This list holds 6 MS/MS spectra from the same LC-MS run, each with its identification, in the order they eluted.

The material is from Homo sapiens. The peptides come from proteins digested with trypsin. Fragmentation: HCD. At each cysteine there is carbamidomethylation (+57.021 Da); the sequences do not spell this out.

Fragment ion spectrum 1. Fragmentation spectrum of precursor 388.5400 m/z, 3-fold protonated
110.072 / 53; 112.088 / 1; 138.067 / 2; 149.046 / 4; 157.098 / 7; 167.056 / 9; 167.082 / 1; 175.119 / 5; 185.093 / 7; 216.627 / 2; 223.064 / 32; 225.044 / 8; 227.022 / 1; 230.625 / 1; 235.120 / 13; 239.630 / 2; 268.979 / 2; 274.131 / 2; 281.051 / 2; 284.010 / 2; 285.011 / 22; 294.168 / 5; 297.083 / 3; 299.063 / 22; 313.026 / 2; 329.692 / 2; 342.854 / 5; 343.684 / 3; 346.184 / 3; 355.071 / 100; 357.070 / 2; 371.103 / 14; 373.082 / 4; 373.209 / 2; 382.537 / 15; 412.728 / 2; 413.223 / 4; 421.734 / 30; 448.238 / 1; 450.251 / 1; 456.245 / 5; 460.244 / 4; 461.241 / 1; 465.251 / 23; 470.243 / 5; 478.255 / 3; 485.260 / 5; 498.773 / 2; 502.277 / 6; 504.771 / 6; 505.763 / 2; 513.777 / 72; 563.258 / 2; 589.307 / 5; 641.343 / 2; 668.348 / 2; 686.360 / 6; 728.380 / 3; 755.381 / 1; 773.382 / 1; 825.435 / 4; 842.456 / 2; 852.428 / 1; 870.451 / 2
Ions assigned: {"175.119": "y1 +R", "329.692": "y6^2", "373.209": "y7^2 +S", "842.456": "y8 +P", "421.734": "y8^2", "465.251": "y9^2 +S", "513.777": "y10^2 +P", "342.854": "y10^3", "235.120": "b2 +HP", "563.258": "b6", "485.260": "y4-NH3", "728.380": "y7-NH3", "825.435": "y8-NH3", "412.728": "y8-H2O^2", "413.223": "y8-NH3^2", "456.245": "y9-H2O^2", "504.771": "y10-H2O^2", "382.537": "p-H2O^3", "157.098": "internal-GV", "167.082": "internal-PS-H2O", "185.093": "internal-PS", "110.072": "immonium H", "112.088": "immonium R-NH3"}
ID: HPSPSGVGNRR (0.99)
Mods: none; Theoretical neutral mass: 1162.5956 Da; Precursor error: +2.2 ppm; Organism: Homo sapiens; Stretches of unproven order: V7-R10

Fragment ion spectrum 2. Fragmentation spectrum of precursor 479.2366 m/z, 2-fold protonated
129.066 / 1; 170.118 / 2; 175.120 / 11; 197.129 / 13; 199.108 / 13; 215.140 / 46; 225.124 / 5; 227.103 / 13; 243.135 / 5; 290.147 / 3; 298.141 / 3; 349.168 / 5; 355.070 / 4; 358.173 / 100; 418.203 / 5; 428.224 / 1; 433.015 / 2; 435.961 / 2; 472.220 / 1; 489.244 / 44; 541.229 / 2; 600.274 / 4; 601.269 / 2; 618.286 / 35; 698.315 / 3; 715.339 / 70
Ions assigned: {"175.120": "y1 +R", "290.147": "y2 +D", "418.203": "y3 +Q", "489.244": "y4 +A", "618.286": "y5 +E", "715.339": "y6 +P", "358.173": "y6^2", "243.135": "b2 +EL", "472.220": "y4-NH3", "600.274": "y5-H2O", "698.315": "y6-NH3", "349.168": "y6-H2O^2", "225.124": "b2-H2O", "215.140": "a2", "199.108": "internal-PE-CO", "227.103": "internal-PE", "298.141": "internal-PEA", "541.229": "internal-PEAQD"}
ID: ELPEAQDR (0.99)
Mods: none; Theoretical neutral mass: 956.4563 Da; Precursor error: +2.4 ppm; Organism: Homo sapiens; Stretches of unproven order: E1-L2

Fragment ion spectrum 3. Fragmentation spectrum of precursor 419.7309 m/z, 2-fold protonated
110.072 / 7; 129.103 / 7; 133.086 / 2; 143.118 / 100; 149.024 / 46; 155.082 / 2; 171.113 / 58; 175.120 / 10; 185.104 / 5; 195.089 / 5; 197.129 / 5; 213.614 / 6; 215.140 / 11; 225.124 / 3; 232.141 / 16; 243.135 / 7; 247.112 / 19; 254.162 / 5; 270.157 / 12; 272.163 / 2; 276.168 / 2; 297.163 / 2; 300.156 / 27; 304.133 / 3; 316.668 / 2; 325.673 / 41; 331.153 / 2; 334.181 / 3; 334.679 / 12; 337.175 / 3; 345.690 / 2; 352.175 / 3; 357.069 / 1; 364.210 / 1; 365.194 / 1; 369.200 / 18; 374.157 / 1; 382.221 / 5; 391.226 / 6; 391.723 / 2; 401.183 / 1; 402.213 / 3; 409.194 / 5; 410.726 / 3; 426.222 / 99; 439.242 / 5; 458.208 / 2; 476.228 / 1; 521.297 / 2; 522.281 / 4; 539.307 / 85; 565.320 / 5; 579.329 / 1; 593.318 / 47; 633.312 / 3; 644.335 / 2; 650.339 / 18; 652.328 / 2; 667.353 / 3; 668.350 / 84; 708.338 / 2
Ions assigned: {"175.120": "y1 +R", "232.141": "y2 +G", "369.200": "y3 +H", "426.222": "y4 +G", "213.614": "y4^2", "539.307": "y5 +L", "270.157": "y5^2", "668.350": "y6 +E", "334.679": "y6^2", "171.113": "b2 +GL", "300.156": "b3 +E", "352.175": "y3-NH3", "409.194": "y4-NH3", "522.281": "y5-NH3", "650.339": "y6-H2O", "325.673": "y6-H2O^2", "143.118": "a2", "272.163": "a3", "410.726": "p-H2O^2", "195.089": "internal-GH", "215.140": "internal-LE-CO", "225.124": "internal-LE-H2O", "243.135": "internal-LE", "365.194": "internal-LGHG", "110.072": "immonium H"}
ID: GLELGHGR (0.99)
Mods: none; Theoretical neutral mass: 837.4457 Da; Precursor error: +1.8 ppm; Organism: Homo sapiens; Stretches of unproven order: G1-L2

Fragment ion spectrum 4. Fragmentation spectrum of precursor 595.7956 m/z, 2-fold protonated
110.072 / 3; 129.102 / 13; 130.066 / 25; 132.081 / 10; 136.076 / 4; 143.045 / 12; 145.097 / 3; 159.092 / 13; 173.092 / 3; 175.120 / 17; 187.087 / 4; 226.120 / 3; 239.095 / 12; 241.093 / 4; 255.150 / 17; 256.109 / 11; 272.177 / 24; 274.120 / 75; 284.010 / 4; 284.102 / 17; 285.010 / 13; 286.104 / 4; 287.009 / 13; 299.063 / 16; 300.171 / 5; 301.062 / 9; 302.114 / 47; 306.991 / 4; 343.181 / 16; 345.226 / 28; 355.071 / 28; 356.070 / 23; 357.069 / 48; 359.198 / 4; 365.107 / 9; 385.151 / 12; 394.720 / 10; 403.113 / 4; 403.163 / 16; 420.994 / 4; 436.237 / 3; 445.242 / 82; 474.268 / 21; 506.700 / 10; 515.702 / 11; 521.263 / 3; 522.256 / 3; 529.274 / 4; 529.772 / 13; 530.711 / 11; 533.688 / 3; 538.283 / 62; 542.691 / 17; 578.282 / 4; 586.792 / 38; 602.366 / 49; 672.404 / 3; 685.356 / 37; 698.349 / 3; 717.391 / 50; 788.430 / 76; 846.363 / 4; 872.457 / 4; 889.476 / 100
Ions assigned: {"175.120": "y1 +R", "345.226": "y3 +GL", "474.268": "y4 +E", "602.366": "y5 +K", "717.391": "y6 +D", "359.198": "y6^2", "788.430": "y7 +A", "394.720": "y7^2", "889.476": "y8 +T", "445.242": "y8^2", "538.283": "y9^2 +W", "302.114": "b2 +N(deam)W", "403.163": "b3 +T", "846.363": "b7", "872.457": "y8-NH3", "436.237": "y8-H2O^2", "529.274": "y9-H2O^2", "529.772": "y9-NH3^2", "284.102": "b2-H2O", "385.151": "b3-H2O", "274.120": "a2", "586.792": "p-H2O^2", "145.097": "internal-TA-CO", "173.092": "internal-TA", "159.092": "immonium W"}
ID: N(deam)WTADKEGLR (0.99)
Mods: deamidation on N1; Theoretical neutral mass: 1189.5728 Da; Precursor error: +3.3 ppm; Organism: Homo sapiens; Stretches of unproven order: G8-L9

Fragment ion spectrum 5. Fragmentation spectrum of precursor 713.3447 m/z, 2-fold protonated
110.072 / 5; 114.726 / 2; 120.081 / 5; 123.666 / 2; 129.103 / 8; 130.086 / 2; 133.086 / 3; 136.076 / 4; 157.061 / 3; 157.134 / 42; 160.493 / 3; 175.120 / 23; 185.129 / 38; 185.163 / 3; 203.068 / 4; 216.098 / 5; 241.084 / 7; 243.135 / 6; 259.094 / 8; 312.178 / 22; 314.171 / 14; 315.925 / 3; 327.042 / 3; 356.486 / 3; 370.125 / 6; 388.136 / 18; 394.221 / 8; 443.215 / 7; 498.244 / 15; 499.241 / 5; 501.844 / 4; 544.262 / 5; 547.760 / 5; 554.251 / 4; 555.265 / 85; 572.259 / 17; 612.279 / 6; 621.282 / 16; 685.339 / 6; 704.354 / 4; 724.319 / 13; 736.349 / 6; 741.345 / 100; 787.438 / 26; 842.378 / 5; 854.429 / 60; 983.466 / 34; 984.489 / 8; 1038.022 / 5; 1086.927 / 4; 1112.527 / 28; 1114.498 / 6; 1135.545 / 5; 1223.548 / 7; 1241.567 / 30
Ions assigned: {"175.120": "y1 +R", "312.178": "y2 +H", "498.244": "y4 +GE", "555.265": "y5 +G", "741.345": "y6 +W", "854.429": "y7 +L", "983.466": "y8 +E", "1241.567": "y10 +Q(deam)E", "621.282": "y10^2", "185.129": "b2 +AL", "314.171": "b3 +Q(deam)", "443.215": "b4 +E", "572.259": "b5 +E", "685.339": "b6 +L", "1114.498": "b10", "724.319": "y6-NH3", "547.760": "y9-H2O^2", "1223.548": "y10-H2O", "612.279": "y10-H2O^2", "554.251": "b5-H2O", "157.134": "a2", "544.262": "a5", "241.084": "internal-Q(deam)E-H2O", "243.135": "internal-LQ(deam)", "259.094": "internal-Q(deam)E", "370.125": "internal-Q(deam)EE-H2O", "388.136": "internal-Q(deam)EE", "110.072": "immonium H"}
ID: ALQ(deam)EELWGGEHR (0.99)
Mods: deamidation on Q3; Theoretical neutral mass: 1424.6684 Da; Precursor error: +4.5 ppm; Organism: Homo sapiens; Stretches of unproven order: A1-L2, G9-E10

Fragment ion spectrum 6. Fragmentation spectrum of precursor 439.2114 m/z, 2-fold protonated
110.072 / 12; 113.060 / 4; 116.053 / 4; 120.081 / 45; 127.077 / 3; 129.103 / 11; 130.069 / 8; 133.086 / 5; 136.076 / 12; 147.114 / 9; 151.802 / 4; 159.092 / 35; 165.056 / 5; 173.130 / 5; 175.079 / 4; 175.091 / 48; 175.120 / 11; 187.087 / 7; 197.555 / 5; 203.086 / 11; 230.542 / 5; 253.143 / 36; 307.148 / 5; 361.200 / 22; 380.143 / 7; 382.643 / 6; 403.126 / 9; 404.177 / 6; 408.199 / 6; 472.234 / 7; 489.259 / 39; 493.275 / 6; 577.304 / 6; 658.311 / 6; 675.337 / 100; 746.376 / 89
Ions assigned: {"175.120": "y1 +R", "361.200": "y2 +W", "489.259": "y3 +Q", "675.337": "y4 +W", "746.376": "y5 +A", "203.086": "b2 +MA", "472.234": "y3-NH3", "658.311": "y4-NH3", "175.091": "a2", "159.092": "immonium W"}
ID: MAWQWR (0.99)
Mods: none; Theoretical neutral mass: 876.4065 Da; Precursor error: +2.0 ppm; Organism: Homo sapiens; Stretches of unproven order: none